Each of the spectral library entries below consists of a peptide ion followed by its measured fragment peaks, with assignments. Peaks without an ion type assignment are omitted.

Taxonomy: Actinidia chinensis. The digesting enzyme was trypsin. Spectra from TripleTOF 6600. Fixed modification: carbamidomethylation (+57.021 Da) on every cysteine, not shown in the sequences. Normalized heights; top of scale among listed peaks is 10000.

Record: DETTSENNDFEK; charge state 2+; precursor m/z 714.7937
130.084[994] y1-NH3; 217.079[1491] a2; 245.079[4477] b2;
276.156[1491] y2; 346.122[1491] b3; 429.159[3481] b4-H2O;
766.336[3508] y6; 878.355[994] y7-NH3; 895.391[3508] y7;
982.412[10000] y8; 1066.433[994] y9-NH3; 1083.466[9946] y9;
1184.500[5500] y10
How sure: almost certain

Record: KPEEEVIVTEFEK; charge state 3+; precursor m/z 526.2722
120.080[454] F immonium; 129.102[303] y1-H2O; 201.122[454] internal-VT;
213.161[606] internal-VI; 376.693[757] y6^2+; 413.225[454] b7^2+;
423.224[757] y3; 485.190[658] internal-PEEE; 552.260[757] y4;
613.282[1942] b5; 653.313[6924] y5; 694.344[606] b6-H2O;
712.350[10000] b6; 734.369[454] y6-H2O; 752.381[8123] y6;
825.434[6470] b7; 865.468[455] y7
How sure: almost certain

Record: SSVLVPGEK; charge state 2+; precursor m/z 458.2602
129.102[2258] y1-H2O; 147.112[1232] y1; 256.129[2260] b3-H2O;
274.137[1170] b3; 430.229[3284] y4; 529.297[4722] y5;
642.385[10000] y6; 741.448[3911] y7
How sure: almost certain

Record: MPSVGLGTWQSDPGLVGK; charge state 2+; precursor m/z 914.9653
159.090[399] W immonium; 204.136[1396] y2; 229.099[997] b2;
268.165[997] internal-PGL; 303.202[997] y3; 316.134[798] b3;
570.358[10000] y6; 642.331[798] b7; 707.880[411] y14^2+;
772.413[1595] y8; 849.446[798] y17^2+; 883.458[809] y9-NH3;
900.474[598] y9; 1086.542[1207] y10; 1187.628[798] y11;
1259.569[4192] b12; 1357.694[997] y13; 1413.626[411] b14;
1414.724[4980] y14; 1828.926[7773] precursor
How sure: almost certain

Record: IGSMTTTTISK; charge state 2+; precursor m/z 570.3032
143.120[1538] a2; 171.114[7693] b2; 240.138[2307] b3-H2O;
258.142[1538] b3; 347.223[1538] y3; 371.182[3077] b4-H2O;
476.244[8460] y9-H2O^2+; 561.304[7693] precursor-H2O^2+; 650.372[5493] y6;
751.429[10000] y7; 882.461[6966] y8; 969.495[10000] y9;
1008.496[769] y10-H2O; 1026.525[10000] y10
How sure: almost certain